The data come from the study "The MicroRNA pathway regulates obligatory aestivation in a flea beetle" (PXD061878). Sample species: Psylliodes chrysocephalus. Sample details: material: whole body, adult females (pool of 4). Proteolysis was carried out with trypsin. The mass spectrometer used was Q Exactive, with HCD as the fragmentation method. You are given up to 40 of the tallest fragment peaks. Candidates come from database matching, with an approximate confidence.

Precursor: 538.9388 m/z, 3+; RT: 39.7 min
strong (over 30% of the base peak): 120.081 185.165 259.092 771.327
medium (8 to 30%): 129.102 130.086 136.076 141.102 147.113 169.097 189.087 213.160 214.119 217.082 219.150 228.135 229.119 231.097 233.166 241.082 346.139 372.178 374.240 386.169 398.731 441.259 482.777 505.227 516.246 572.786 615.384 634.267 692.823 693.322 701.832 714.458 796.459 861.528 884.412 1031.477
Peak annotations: 120.08 [immonium F]; 129.10 [y1-H2O]; 130.09 [y1-NH3]; 147.11 [y1]; 185.17 [a2]; 213.16 [b2]; 229.12 [int. VE]; 231.10 [int. EE-CO]; 241.08 [int. EE-H2O]; 259.09 [int. EE]; 372.18 [int. EEI]; 386.17 [y6²⁺]; 505.23 [y4]; 516.25 [y8²⁺]; 572.79 [y9²⁺]; 634.27 [y5]; 692.82 [y11-H2O²⁺]; 693.32 [y11-NH3²⁺]; 701.83 [y11²⁺]; 771.33 [y6]; 884.41 [y7]; 1031.48 [y8]
Putative peptide: LVEEIFIHEDQDK
Estimated confidence: very high
Mods: none | Elemental formula: C72H111N17O25 | Error: +0.5 ppm | Intensity explained: 66% | Backbone bonds with an ion: 8 of 12 | Species: Psylliodes chrysocephalus | Order not shown by the fragments: L1-V2, D10-D12